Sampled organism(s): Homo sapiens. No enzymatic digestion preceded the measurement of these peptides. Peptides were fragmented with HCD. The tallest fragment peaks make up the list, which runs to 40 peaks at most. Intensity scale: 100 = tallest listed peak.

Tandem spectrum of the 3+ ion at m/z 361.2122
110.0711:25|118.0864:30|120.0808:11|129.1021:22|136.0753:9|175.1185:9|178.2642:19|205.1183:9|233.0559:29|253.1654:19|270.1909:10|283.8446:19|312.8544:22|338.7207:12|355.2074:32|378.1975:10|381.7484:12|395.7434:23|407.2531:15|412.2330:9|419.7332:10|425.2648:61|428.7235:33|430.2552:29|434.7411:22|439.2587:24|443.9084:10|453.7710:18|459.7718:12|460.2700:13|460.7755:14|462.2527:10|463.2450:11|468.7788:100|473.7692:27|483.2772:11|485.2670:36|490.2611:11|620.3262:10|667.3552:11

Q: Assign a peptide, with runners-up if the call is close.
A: IRHIRNSSV
ID confidence: 0.99

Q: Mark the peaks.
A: 110.0711 immonium H, 118.0864 y1, 205.1183 y2, 253.1654 b2-NH3, 270.1909 b2, 338.7207 b5++, 355.2074 precursor-H2O+++, 395.7434 b6++, 407.2531 b3, 430.2552 b7-H2O++, 439.2587 b7++, 473.7692 b8-H2O++

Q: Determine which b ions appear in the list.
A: b2, b3, b5, b6 and b7.

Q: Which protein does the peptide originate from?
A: Probable helicase senataxin (SETX, Q7Z333), residues 328 to 336.

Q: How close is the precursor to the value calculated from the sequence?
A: The calculated m/z is 361.2124, so the error is -0.4 ppm.

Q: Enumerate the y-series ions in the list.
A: y1 and y2.